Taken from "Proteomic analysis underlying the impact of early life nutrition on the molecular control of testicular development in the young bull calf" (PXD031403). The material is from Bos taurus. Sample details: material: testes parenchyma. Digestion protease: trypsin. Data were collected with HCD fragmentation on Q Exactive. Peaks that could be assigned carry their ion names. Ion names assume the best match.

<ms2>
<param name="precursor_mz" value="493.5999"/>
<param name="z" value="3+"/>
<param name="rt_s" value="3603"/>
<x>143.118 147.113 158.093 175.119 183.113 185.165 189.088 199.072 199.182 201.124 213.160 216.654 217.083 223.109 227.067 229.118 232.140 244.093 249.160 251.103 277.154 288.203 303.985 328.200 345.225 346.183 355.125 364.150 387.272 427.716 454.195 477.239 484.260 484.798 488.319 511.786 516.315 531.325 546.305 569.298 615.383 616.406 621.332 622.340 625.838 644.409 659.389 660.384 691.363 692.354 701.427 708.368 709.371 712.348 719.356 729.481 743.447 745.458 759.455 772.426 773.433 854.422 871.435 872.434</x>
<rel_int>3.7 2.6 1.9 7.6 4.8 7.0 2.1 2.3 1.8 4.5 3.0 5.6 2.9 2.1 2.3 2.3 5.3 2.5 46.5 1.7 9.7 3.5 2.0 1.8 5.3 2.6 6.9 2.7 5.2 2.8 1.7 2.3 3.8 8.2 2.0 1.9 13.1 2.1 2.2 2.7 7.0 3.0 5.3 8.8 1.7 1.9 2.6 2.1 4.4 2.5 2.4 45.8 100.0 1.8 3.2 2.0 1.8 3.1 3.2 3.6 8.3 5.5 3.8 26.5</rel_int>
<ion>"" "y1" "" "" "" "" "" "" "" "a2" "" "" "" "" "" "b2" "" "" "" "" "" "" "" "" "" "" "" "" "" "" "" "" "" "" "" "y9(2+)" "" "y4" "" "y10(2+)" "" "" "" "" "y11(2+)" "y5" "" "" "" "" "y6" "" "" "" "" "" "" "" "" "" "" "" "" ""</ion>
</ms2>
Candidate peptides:
* EVIDTGYGILDRK (fairly confident, 90%)
Modifications: none; Chemical formula: C65H107N17O22; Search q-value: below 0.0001; Source protein: Protein canopy homolog 3 (CNPY3, Q0P5N1); Neutral mass: 1477.778 Da; Stretches of unproven order: E1-V2, T5-Y7, L10-R12